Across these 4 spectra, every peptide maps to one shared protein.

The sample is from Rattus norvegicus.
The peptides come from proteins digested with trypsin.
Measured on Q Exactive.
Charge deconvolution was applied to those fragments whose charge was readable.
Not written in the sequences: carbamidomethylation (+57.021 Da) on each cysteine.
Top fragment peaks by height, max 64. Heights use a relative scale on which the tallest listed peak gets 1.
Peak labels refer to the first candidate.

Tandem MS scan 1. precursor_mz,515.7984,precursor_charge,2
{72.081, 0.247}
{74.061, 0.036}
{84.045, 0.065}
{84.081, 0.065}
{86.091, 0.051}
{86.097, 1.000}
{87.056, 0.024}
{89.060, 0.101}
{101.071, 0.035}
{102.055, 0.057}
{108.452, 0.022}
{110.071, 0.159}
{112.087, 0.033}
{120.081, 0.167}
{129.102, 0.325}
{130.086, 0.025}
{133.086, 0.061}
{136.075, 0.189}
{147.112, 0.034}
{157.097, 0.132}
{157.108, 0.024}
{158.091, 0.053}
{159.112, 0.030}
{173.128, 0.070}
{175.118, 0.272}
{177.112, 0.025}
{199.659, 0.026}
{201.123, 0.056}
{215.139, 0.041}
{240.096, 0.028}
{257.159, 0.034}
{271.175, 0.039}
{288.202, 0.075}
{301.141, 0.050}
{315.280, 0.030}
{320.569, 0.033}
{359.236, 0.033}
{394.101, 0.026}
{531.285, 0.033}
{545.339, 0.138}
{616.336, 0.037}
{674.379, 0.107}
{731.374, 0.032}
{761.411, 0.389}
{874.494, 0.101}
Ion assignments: y1 at 175.118, y2 at 288.202, y3 at 359.236, y5 at 545.339, y6 at 674.379, y7 at 761.411, y8 at 874.494, b2 at 157.097, y1-H2O at 157.108, y1-NH3 at 158.091, y2-NH3 at 271.175, a2 at 129.102, internal IS-CO at 173.128, internal IS at 201.123, V immonium at 72.081, E-H2O immonium at 84.045, L/I immonium at 86.097, E immonium at 102.055, R-NH3 immonium at 112.087
Interpretation: GVISESVAIR, secure

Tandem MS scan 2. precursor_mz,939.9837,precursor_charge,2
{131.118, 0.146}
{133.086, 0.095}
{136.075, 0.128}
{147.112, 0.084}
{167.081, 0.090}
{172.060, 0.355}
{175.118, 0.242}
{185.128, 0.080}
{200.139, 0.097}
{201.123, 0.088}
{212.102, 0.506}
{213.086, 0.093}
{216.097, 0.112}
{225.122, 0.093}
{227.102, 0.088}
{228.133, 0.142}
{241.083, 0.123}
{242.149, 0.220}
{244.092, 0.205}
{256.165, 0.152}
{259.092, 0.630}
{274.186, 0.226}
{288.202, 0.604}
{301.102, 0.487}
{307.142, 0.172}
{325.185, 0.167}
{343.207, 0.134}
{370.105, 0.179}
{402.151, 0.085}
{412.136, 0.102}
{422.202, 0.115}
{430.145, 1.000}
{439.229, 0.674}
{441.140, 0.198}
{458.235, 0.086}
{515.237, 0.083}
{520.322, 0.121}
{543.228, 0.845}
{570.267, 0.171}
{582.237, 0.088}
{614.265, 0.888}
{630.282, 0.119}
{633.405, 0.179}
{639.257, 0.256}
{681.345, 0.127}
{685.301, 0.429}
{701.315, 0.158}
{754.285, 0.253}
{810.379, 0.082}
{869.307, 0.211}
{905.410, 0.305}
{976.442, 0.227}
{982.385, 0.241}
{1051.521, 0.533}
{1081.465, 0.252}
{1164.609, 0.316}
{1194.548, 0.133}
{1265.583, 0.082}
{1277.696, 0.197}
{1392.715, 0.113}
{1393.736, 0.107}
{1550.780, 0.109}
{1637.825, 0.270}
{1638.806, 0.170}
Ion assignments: y1 at 175.118, y2 at 288.202, y5 at 681.345, y6 at 810.379, y8 at 1051.521, y9 at 1164.609, y10 at 1277.696, y11 at 1392.715, y13 at 1550.780, y14 at 1637.825, b2 at 242.149, b2-NH3 at 225.122
Interpretation: IQSSADLIIQEFMDLR, secure

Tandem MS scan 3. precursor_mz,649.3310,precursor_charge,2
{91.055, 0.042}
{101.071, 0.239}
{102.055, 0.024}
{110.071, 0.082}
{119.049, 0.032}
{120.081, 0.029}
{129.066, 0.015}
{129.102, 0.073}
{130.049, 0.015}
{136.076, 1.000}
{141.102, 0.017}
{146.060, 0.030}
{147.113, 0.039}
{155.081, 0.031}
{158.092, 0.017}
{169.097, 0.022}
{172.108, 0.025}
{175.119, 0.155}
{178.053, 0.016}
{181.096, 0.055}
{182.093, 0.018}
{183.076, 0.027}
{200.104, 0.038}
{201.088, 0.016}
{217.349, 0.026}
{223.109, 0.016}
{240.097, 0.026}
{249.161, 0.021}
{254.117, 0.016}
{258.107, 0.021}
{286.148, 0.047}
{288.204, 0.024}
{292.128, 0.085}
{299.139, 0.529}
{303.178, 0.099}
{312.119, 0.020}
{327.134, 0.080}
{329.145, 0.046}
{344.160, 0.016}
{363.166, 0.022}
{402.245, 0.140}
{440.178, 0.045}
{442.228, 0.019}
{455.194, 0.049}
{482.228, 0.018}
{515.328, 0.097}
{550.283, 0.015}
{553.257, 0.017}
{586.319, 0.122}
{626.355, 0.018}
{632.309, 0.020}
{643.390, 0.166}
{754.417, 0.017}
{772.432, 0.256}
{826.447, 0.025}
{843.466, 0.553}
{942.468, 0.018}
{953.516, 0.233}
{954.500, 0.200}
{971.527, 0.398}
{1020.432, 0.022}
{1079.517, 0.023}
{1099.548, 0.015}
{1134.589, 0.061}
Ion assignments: y1 at 175.119, y2 at 303.178, y3 at 402.245, y4 at 515.328, y5 at 643.390, y6 at 772.432, y7 at 843.466, y8 at 971.527, y9 at 1134.589, b2 at 327.134, b3 at 455.194, y1-NH3 at 158.092, y2-NH3 at 286.148, y6-H2O at 754.417, y7-NH3 at 826.447, y8-H2O at 953.516, y8-NH3 at 954.500, a2 at 299.139, internal QA-CO at 172.108, internal AE-H2O at 183.076, internal QA at 200.104, internal AE at 201.088, internal EQ-H2O at 240.097, internal EQ at 258.107, internal YQ at 292.128, internal QAE at 329.145, internal YQA at 363.166, internal AEQL at 442.228, Q immonium at 101.071, E immonium at 102.055, Y immonium at 136.076
Interpretation: YYQAEQLVQR, secure

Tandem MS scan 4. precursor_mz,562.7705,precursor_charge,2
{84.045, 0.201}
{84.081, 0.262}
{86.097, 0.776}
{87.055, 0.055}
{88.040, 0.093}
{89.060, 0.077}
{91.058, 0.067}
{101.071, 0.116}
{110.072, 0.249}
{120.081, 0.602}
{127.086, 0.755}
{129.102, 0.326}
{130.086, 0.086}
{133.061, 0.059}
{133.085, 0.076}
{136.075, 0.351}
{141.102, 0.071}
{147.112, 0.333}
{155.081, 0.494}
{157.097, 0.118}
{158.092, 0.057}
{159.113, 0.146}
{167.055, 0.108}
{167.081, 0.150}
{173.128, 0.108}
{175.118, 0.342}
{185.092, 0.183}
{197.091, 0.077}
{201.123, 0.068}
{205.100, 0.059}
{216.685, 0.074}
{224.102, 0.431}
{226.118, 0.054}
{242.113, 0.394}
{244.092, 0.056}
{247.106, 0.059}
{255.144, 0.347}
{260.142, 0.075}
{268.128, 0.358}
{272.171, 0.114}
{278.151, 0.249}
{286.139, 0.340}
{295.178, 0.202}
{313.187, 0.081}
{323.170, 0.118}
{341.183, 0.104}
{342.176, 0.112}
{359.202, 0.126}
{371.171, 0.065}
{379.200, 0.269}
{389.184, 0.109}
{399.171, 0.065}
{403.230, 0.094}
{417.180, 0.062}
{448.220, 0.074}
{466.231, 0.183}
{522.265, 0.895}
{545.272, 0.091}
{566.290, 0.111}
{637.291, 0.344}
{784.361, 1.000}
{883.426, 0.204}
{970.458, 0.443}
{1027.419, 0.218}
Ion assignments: y1 at 175.118, y2 at 272.171, y3 at 359.202, y4 at 522.265, y5 at 637.291, y6 at 784.361, y7 at 883.426, y8 at 970.458, b2 at 155.081, b3 at 242.113, b4 at 341.183, y1-NH3 at 158.092, y2-NH3 at 255.144, y3-NH3 at 342.176, b3-H2O at 224.102, b4-H2O at 323.170, a2 at 127.086, a4 at 313.187, internal PS-CO at 157.097, internal PS-H2O at 167.081, internal PS at 185.092, D immonium at 88.040, F immonium at 120.081, Y immonium at 136.075
Interpretation: GPSVFDYSPR, secure

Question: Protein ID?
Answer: Dystonin (Dst, A0A8I5ZQD4).